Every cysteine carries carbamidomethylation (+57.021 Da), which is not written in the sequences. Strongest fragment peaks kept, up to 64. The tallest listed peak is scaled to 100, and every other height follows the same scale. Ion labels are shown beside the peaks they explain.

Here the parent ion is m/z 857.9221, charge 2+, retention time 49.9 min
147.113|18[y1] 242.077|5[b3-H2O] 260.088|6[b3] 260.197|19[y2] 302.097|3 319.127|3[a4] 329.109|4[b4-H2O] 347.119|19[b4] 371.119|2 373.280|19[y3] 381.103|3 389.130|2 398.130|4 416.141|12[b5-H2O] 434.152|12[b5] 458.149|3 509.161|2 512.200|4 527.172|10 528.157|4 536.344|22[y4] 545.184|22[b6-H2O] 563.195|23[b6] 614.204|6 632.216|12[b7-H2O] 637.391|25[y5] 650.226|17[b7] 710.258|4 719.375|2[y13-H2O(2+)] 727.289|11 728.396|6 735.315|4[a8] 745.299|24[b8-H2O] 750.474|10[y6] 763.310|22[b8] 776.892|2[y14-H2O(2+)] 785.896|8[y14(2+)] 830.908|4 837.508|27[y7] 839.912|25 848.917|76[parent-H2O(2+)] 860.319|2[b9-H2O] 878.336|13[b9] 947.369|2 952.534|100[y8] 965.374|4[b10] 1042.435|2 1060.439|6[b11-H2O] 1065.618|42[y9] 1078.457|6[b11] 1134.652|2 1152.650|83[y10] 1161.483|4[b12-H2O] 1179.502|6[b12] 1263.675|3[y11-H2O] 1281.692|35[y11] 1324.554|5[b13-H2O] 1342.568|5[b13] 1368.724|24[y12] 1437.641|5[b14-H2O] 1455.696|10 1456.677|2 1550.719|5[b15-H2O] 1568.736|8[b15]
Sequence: GSDSSESIDSLTYLLK - very strong, 99%
Modifications: none
Calculated monoisotopic mass: 1713.8309 Da
Neutral mass: 1713.830 Da
Order taken from the database: G1-S2

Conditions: The sample: run type: standard. MS2 fragmentation method: HCD. No biological sample was used; the peptides were synthesised.